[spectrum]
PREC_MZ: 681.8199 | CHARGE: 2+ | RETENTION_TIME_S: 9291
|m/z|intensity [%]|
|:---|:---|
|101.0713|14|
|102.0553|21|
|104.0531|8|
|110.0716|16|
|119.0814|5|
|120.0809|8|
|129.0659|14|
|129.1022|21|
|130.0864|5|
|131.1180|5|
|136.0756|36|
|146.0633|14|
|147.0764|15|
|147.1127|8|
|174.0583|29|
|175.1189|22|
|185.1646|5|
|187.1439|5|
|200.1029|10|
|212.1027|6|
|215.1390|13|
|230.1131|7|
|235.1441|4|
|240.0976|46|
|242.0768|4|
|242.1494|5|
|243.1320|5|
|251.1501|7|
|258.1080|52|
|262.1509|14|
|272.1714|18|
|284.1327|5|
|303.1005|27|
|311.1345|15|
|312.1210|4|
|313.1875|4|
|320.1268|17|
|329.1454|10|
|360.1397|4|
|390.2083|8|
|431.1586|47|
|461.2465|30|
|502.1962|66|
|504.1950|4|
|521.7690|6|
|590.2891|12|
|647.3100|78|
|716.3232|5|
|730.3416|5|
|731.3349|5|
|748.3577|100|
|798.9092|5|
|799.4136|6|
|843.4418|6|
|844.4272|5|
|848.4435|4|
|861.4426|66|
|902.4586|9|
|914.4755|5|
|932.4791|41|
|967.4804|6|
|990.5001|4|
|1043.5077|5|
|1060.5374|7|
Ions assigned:
- y1, 175.12
- y2, 262.15
- y3, 390.21
- y4, 461.25
- y5, 590.29
- y6, 647.31
- y7, 748.36
- y8, 861.44
- y9, 932.48
- y10, 1060.54
- b1, 174.06
- b2, 303.10
- b3, 431.16
- b4, 502.20
- b6, 716.32
- y7-H2O, 730.34
- y7-NH3, 731.33
- y9-H2O, 914.48
- y10-NH3, 1043.51
- y10-H2O++, 521.77
- a1, 146.06
- internal LT-CO, 187.14
- internal QA, 200.10
- internal LT, 215.14
- internal EQ-CO, 230.11
- internal EQ-H2O, 240.10
- internal EQ, 258.11
- internal EQA-H2O, 311.13
- internal QAL, 313.19
- internal EQA, 329.15
- Q immonium, 101.07
- E immonium, 102.06
- M immonium, 104.05
Proposed peptide: [Acetyl]-MEQALTGEAQSR
P(correct): 0.99
Formula: C54H91N17O22S; Precursor error: +0.5 ppm; Measured neutral mass: 1361.625 Da

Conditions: Sampled organism(s): Homo sapiens. Recorded for this sample: material: ejaculated spermatozoa. The protein sample was treated with trypsin for digestion. Peptides were fragmented with HCD.